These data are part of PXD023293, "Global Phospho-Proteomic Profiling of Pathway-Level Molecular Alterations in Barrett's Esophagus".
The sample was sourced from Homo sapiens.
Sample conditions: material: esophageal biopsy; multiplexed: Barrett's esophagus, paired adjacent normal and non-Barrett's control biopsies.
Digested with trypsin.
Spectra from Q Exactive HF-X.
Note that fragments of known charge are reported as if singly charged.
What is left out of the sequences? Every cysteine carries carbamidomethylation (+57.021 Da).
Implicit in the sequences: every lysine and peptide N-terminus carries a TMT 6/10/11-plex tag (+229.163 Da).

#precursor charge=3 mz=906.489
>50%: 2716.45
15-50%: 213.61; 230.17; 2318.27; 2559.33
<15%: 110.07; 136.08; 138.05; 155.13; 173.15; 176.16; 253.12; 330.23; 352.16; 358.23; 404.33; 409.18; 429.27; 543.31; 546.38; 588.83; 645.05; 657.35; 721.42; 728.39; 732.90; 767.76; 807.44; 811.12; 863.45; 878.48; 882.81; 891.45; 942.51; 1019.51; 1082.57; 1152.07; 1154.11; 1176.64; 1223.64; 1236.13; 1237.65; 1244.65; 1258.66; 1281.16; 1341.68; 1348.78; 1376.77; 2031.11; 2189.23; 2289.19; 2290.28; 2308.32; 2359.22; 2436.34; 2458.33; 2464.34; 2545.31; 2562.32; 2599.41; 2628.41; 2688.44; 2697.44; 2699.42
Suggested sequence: QANGGAYQKPTKQEEFYA
Confidence: 0.99
Modifications: only the fixed ones; Explained intensity: 35%; Cleavages seen: 13 of 17; Residues the ladder does not order: T11-E14
Annotated peaks: 253.12 y(2), 1244.65 y(8), 1341.68 y(9), 2289.19 y(16), 358.23 b(1), 429.27 b(2), 543.31 b(3), 657.35 b(5), 728.39 b(6), 891.45 b(7), 1019.51 b(8), 1376.77 b(9), 2189.23 b(14), 2318.27 b(15), 2628.41 b(17), 330.23 a(1), 863.45 a(7), 1348.78 a(9), 2290.28 a(15), 942.51 int. PTKQEE, 136.08 immonium Y, 230.17 tag ion